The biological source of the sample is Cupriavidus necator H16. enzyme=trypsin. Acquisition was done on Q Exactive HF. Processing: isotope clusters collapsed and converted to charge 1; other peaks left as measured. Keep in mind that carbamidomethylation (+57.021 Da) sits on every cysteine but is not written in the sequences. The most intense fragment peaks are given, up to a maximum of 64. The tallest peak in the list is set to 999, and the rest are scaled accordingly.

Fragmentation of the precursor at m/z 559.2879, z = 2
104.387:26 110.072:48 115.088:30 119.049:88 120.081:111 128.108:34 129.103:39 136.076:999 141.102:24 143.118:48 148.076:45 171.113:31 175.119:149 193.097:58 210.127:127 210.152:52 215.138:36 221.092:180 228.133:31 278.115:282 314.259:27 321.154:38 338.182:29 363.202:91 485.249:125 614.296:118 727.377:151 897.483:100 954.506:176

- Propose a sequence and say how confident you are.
  1) YGGLIEFYR (confidence 0.99)

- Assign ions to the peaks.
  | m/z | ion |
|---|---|
| 175.119 | y1 |
| 338.182 | y2 |
| 485.249 | y3 |
| 614.296 | y4 |
| 727.377 | y5 |
| 897.483 | y7 |
| 954.506 | y8 |
| 221.092 | b2 |
| 278.115 | b3 |
| 321.154 | y2-NH3 |
| 193.097 | a2 |
| 143.118 | internal-GL-CO |
| 171.113 | internal-GL |
| 228.133 | internal-GGL |
| 120.081 | imm F |
| 136.076 | imm Y |

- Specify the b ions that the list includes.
  b2 and b3.

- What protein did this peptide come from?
  ABC-type sugar transporter, periplasmic component (H16_A2498, Q0K8T5), residues 458 to 466 (other genes whose proteins hold it: 1).

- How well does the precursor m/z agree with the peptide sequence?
  The computed m/z is 559.2875; the error is therefore +0.8 ppm.